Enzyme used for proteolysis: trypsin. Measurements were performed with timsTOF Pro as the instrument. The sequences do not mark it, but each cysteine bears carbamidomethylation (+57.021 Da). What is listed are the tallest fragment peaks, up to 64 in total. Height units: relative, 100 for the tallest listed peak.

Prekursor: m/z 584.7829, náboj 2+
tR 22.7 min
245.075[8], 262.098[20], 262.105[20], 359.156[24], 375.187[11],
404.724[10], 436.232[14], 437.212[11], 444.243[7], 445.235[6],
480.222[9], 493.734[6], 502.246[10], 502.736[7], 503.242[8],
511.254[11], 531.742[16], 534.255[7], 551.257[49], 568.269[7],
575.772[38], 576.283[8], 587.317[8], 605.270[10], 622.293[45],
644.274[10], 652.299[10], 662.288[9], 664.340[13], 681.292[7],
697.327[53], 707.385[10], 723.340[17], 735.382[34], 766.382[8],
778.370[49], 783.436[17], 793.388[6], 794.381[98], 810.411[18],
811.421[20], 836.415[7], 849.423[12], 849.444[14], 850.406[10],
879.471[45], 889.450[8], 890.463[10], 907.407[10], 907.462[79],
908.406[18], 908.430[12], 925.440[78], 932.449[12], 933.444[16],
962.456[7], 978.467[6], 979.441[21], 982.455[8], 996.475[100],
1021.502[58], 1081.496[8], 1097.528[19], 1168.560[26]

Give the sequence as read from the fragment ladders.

The neutral mass of the precursor (m/z 584.7829, 2+) is 1167.551 Da.

y ions: C-terminus first, starting mass water plus a proton (19.018):
y2 262.105: +243.087 = a gap (could be D + Q, or E + N, or G + W, in either order)
y3 375.187: +113.082 = L/I
y ion 697.327: +322.140 = an unresolved gap
y ion 810.411: +113.084 = L/I
y ion 925.440: +115.029 = D
y ion 996.475: +71.035 = A
y ion 1097.528: +101.053 = T
End of the y ladder to MH+: 71.03 = A

Series: b; read from: N-terminus; start: a proton (1.007):
b ion 359.156: +358.149 = an unresolved gap
b ion 723.340: +364.184 = an unresolved gap
b ion 794.381: +71.041 = A
b ion 907.462: +113.081 = L/I
b ion 1021.502: +114.040 = N
From the last b ion to the whole peptide (MH+ - H2O): 129.05 = E

b 723.340 plus y 697.327 differs from the neutral mass plus two protons by 251.10 = a gap (could be H + N, in either order)

The steps fix ATADL(251.10 Da)ALNE, where a mass stands for residues that they leave open. I and L are not distinguished.

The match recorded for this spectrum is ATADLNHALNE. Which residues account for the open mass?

Gap 251.10 -> NH (251.102)
Total: 1167.552 Da calculated, 1167.551 Da from the precursor.

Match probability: 99%
Assigned peaks:
y2-NH3: 245.075
y2: 262.105
b4: 359.156
y3: 375.187
int LNHA: 436.232
b9-H2O^2+: 445.235
int DLNH: 480.222
b10-H2O^2+: 502.246
b10^2+: 511.254
b6-H2O: 568.269
prec-H2O^2+: 575.772
y6: 697.327
b7: 723.340
a8: 766.382
y7-NH3: 793.388
b8: 794.381
y7: 810.411
a9: 879.471
b9-H2O: 889.450
b9: 907.462
y8-NH3: 908.406
y8: 925.440
y9-H2O: 978.467
y9-NH3: 979.441
y9: 996.475
b10: 1021.502
y10: 1097.528
prec: 1168.560